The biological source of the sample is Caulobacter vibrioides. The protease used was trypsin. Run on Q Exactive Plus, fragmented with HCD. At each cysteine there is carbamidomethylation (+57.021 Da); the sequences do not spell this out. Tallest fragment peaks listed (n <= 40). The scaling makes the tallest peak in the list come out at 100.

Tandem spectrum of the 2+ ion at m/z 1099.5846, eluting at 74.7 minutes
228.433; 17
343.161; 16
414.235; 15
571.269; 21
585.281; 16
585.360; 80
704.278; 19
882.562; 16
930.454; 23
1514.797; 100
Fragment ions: 585.360 = y5 | 882.562 = y8 +ALI | 1514.797 = y14 | 343.161 = b4 | 571.269 = b6 +VE
Sequence: AGVDVELPDGEAYALIPELVK 90%
Modifications: none | Calculated mass: 2197.1518 Da | Precursor mass error: +1.3 ppm | Matched intensity: 72% | Bonds covered: 5 of 20 | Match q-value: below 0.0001 | Source protein: beta-glucosidase (CCNA_03149, A0A0H3CBJ4) | Observed mass: 2197.155 Da | Order taken from the database: A1-D4, V5-E6, P8-Y13, A14-I16, P17-K21